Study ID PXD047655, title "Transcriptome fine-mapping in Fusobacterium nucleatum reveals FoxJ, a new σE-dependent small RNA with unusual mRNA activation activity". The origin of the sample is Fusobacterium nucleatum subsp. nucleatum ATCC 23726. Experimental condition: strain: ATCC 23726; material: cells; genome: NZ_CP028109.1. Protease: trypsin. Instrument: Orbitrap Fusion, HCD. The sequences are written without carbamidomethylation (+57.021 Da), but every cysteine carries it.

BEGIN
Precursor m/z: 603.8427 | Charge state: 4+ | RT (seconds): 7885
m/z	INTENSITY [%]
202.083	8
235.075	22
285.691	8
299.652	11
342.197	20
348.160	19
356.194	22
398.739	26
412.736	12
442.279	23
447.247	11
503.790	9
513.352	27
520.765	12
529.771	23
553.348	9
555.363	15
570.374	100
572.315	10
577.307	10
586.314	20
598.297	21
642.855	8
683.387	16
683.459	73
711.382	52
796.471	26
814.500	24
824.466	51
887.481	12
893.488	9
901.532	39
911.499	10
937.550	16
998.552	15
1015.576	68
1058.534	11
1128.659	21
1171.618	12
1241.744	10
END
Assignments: internal NS at 202.083 | internal SM[+15.9949] at 235.075 | y5^2 at 285.691 | internal LSM[+15.9949] at 348.160 | b6^2 at 356.194 | b7^2 at 412.736 | b9-18^2 at 503.790 | y4 at 513.352 | y5-17 at 553.348 | y5 at 570.374 | b10-18^2 at 577.307 | b10^2 at 586.314 | internal PSREQ at 598.297 | b11^2 at 642.855 | a6 at 683.387 | y6 at 683.459 | b6 at 711.382 | a7 at 796.471 | y7 at 814.500 | b7 at 824.466 | y8 at 901.532 | b8 at 937.550 | y9-17 at 998.552 | y9 at 1015.576 | y10 at 1128.659 | b10 at 1171.618 | y11 at 1241.744
Shortlist:
1. LPSREQLLSM[+15.9949]LLNSMLGPIRK	0.99
Intensity explained: 79%; Bond coverage: 11 of 20; Precursor neutral mass: 2411.342 Da; Stretches of unproven order: L1-Q6, S9-M10, P18-K21